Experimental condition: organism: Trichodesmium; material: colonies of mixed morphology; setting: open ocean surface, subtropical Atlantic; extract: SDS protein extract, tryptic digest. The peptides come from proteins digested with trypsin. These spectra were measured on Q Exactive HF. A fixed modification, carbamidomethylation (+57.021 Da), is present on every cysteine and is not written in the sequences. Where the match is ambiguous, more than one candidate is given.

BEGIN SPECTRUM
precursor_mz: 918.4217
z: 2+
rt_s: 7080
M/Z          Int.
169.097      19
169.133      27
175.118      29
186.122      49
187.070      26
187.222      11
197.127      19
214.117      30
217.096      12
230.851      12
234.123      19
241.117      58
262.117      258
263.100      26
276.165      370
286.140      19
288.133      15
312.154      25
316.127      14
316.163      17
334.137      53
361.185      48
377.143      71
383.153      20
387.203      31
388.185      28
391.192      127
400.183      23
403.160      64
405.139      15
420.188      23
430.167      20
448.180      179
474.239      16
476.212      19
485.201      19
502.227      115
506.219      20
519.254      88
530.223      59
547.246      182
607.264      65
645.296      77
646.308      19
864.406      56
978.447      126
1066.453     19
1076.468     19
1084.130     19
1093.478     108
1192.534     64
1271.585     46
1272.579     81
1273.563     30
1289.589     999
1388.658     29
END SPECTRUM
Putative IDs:
- ADFNVPVDNGSITDDTR	99%
Modifications: none
Calculated mass: 1834.8333 Da
Cleavages seen: 13 of 16
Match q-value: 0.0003
Neutral mass: 1834.829 Da
Order taken from the database: A1-D2, G10-I12
Peak assignments: 169.133 internal-VP-CO, 175.118 y1, 186.122 internal-NV-CO, 187.070 b2, 197.127 internal-VP, 214.117 internal-NV, 234.123 internal-FN-CO, 262.117 internal-FN, 263.100 internal-DF, 276.165 y2, 312.154 internal-PVD, 316.127 b3-H2O, 334.137 b3, 361.185 internal-FNV, 377.143 internal-DFN, 391.192 y3, 420.188 a4, 430.167 b4-H2O, 448.180 b4, 476.212 internal-DFNV, 506.219 y4, 519.254 a5, 530.223 b5-NH3, 547.246 b5, 607.264 y5, 645.296 y12 2+, 864.406 y8, 978.447 y9, 1093.478 y10, 1192.534 y11, 1271.585 y12-H2O, 1289.589 y12, 1388.658 y13